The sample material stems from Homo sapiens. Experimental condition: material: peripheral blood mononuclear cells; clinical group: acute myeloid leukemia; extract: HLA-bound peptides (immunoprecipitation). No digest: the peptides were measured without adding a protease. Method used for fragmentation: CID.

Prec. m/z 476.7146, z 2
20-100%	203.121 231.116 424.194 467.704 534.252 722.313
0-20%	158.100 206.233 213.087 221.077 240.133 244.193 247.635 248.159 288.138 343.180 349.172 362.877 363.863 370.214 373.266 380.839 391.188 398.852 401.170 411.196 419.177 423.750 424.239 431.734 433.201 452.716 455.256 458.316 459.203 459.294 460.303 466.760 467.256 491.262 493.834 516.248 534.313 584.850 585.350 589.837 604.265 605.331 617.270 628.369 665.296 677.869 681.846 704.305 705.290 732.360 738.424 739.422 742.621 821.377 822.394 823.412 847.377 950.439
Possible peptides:
1) MVGMGQKDS 99%
Mods: none | Chemical formula: C37H65N11O14S2 | Intensity explained: 72% | Bonds covered: 7 of 8 | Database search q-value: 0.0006 | Measured neutral mass: 951.415 Da
Identified fragments: 203.121 = a2 | 221.077 = y2 | 231.116 = b2 | 288.138 = b3 | 349.172 = y3 | 401.170 = b4-H2O | 411.196 = y8++ | 419.177 = b4 | 424.194 = b8++ | 467.704 = parent-H2O++ | 516.248 = y5-H2O | 534.252 = y5 | 604.265 = b6 | 665.296 = y6 | 704.305 = y7-H2O | 705.290 = y7-NH3 | 722.313 = y7 | 732.360 = b7 | 821.377 = y8 | 847.377 = b8